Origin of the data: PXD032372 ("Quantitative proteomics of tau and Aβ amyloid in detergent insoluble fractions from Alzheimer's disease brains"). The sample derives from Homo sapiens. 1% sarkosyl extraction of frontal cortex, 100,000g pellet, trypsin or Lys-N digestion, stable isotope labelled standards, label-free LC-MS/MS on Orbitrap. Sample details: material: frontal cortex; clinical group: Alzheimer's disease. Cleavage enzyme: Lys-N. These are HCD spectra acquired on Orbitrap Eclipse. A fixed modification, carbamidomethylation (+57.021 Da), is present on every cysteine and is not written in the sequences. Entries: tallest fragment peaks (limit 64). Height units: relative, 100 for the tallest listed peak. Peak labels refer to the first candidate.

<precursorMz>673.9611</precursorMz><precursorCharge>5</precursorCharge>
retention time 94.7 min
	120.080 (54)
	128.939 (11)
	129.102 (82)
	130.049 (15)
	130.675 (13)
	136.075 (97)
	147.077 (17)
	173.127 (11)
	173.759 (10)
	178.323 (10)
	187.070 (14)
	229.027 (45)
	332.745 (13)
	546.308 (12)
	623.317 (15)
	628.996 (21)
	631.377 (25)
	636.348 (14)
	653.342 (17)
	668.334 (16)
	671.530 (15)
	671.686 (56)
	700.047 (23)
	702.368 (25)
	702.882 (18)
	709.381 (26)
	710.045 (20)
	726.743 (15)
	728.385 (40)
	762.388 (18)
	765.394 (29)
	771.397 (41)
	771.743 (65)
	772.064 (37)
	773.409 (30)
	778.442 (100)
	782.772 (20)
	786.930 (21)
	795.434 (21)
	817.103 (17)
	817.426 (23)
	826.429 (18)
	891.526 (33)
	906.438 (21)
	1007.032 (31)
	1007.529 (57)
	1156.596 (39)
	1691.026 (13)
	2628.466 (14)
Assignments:
| m/z | ion |
|---|---|
| 778.44 | y6 |
| 136.08 | immonium Y |
| 129.10 | b2(2+) |
| 1007.53 | b27(3+) |
| 671.69 | b19(3+) |
| 120.08 | immonium F |
| 771.40 | b22(3+) |
| 728.39 | b21(3+) |
| 1156.60 | b22(2+) |
| 891.53 | y7 |
| 1007.03 | b19(2+) |
| 709.38 | b20(3+) |
| 631.38 | y5 |
| 629.00 | b17(3+) |
| 187.07 | int(GE) |
Call: KKMGDHLTNLHRLGGPEAGLGEYLFERLTL
Confidence: 90%
Also possible: none found
Modifications: none
Monoisotopic mass: 3364.7714 Da
Explained intensity: 51%
Backbone bonds with an ion: 10 of 29
Protein match: Ferritin light chain (FTL, P02792)
Protein positions: 143-172
Taxon: Homo sapiens